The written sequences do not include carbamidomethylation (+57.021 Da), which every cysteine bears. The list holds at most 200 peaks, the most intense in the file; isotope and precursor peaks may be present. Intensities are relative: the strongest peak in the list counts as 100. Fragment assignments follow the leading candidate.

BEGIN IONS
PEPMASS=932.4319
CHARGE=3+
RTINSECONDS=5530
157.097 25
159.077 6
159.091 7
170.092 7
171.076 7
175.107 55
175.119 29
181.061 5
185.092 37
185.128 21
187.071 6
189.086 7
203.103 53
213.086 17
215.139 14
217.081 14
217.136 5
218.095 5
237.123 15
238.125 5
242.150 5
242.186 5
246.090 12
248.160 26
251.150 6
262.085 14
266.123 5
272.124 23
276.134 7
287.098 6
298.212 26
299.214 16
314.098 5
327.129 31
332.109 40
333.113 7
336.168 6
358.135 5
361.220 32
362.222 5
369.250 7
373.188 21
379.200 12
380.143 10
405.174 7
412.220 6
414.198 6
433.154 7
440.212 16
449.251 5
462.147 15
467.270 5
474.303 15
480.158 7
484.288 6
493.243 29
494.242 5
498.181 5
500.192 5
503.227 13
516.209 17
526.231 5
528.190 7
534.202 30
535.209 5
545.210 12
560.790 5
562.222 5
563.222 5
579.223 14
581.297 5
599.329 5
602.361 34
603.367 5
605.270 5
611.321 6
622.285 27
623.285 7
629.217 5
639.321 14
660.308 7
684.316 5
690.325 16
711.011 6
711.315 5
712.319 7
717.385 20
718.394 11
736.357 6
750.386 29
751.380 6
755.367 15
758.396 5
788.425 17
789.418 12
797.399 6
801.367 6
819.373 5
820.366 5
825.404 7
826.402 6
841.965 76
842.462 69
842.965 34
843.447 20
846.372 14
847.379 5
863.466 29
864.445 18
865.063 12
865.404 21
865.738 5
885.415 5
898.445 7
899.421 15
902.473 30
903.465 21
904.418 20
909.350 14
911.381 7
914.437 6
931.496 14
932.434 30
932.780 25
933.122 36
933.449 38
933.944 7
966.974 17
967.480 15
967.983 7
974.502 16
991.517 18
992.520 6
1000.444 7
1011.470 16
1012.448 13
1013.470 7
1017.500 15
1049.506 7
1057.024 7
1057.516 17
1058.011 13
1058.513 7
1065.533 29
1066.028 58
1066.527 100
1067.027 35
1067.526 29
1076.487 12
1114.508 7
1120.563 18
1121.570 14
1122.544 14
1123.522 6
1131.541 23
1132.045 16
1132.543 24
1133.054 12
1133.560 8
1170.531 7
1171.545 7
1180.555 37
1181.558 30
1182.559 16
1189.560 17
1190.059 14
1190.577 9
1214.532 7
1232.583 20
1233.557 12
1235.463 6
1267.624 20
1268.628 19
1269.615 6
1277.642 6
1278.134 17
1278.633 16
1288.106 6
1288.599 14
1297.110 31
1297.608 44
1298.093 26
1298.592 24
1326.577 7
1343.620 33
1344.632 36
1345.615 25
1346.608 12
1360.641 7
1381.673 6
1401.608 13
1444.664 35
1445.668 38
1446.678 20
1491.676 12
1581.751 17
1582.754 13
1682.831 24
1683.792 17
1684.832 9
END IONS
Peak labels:
175.107	a2
185.092	b2-H2O
203.103	b2
248.160	y2
272.124	b3-H2O
314.098	int SED-H2O
332.109	int SED
333.113	int SED isotope
336.168	int PTH
379.200	y3
405.174	int EQF
433.154	int TSED
449.251	int PTHL
493.243	y4
494.242	y4 isotope
503.227	int KENM
534.202	b5
535.209	b5 isotope
560.790	y9++
622.285	y5
623.285	y5 isotope
750.386	y6
863.466	y7
865.063	y22+++
865.404	y22+++ isotope
865.738	y22+++ 2nd isotope
898.445	y15++
932.434	precursor+++
966.974	y16++
967.480	y16++ isotope
967.983	y16++ 2nd isotope
974.502	y8-NH3
991.517	y8
992.520	y8 isotope
1017.500	y17++
1057.024	y18-H2O++
1057.516	y18-NH3++
1058.011	y18-NH3++ isotope
1058.513	y18-NH3++ 2nd isotope
1066.028	y18++
1066.527	y18++ isotope
1067.027	y18++ 2nd isotope
1067.526	y18++ 3rd isotope
1120.563	y9
1121.570	y9 isotope
1122.544	y19-H2O++
1131.541	y19++
1132.045	y19++ isotope
1132.543	y19++ 2nd isotope
1133.054	y19++ 3rd isotope
1180.555	y20-NH3++
1214.532	b11
1267.624	y10
1268.628	y10 isotope
1288.106	y22-H2O++
1288.599	y22-H2O++ isotope
1297.110	y22++
1297.608	y22++ isotope
1581.751	y13
1582.754	y13 isotope
Rank 1: TTSEDMPTHLTGEQFEQLKENMTK
Assignment confidence: confident
Competing matches: none close
PTMs: none; Molecular formula: C117H187N31O44S2; Monoisotopic mass: 2794.2790 Da; Error: -1.8 ppm; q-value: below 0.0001; Source protein: Poly(3-hydroxyalkanoate) polymerase (phaC, Q5LTW8); Position in protein: 2-25; Taxon: Ruegeria pomeroyi; Measured neutral mass: 2794.274 Da

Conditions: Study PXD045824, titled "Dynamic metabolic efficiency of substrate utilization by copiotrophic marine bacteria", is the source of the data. Species listed for the study: Alteromonas macleodii and Ruegeria pomeroyi DSS-3. Sample conditions: strain: DSS-3; material: cells; medium: acetate. The enzyme used for digestion was trypsin. For these measurements the instrument was Orbitrap Fusion.